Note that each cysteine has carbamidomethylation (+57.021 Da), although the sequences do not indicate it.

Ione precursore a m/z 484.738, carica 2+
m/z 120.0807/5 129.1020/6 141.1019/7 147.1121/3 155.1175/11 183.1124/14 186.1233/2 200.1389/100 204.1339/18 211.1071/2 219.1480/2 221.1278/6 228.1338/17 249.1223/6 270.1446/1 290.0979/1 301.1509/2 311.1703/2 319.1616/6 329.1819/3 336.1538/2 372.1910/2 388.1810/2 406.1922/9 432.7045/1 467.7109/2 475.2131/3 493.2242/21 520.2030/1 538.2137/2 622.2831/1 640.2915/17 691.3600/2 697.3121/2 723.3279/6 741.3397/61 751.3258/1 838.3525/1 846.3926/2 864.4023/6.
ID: NITFSSDGK - very high
Modified residues: none
Molecular formula: C41H65N11O16
Calculated monoisotopic mass: 967.4611 Da
Matched intensity: 84%
Bond coverage: 7 of 8
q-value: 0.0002
Organism: Marchantia polymorpha
Measured neutral mass: 967.461 Da
Peaks accounted for: 120.0807 = immonium F, 129.1020 = y(1)-H2O, 147.1121 = y(1), 186.1233 = y(2)-H2O, 200.1389 = a(2), 204.1339 = y(2), 211.1071 = b(2)-NH3, 221.1278 = internal TF-CO, 228.1338 = b(2), 249.1223 = internal TF, 290.0979 = internal SSD, 301.1509 = y(3)-H2O, 311.1703 = b(3)-H2O, 319.1616 = y(3), 329.1819 = b(3), 336.1538 = internal TFS, 388.1810 = y(4)-H2O, 406.1922 = y(4), 475.2131 = y(5)-H2O, 493.2242 = y(5), 622.2831 = y(6)-H2O, 640.2915 = y(6), 723.3279 = y(7)-H2O, 741.3397 = y(7)

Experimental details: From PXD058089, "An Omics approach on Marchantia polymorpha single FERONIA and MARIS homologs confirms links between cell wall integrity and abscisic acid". The sample is from Marchantia polymorpha. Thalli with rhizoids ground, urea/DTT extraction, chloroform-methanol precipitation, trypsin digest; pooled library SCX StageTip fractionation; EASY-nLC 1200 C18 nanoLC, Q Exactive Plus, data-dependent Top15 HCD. Conditions of this sample: run type: fraction series; material: thallus with rhizoids; pooled conditions: Tak-1, Tak-2, Mpfer-1, Mpmri-1; extract: strong cation exchange fractionation; fraction: SCX fraction 5. Protease used: trypsin. Run on Q Exactive Plus, fragmented with HCD.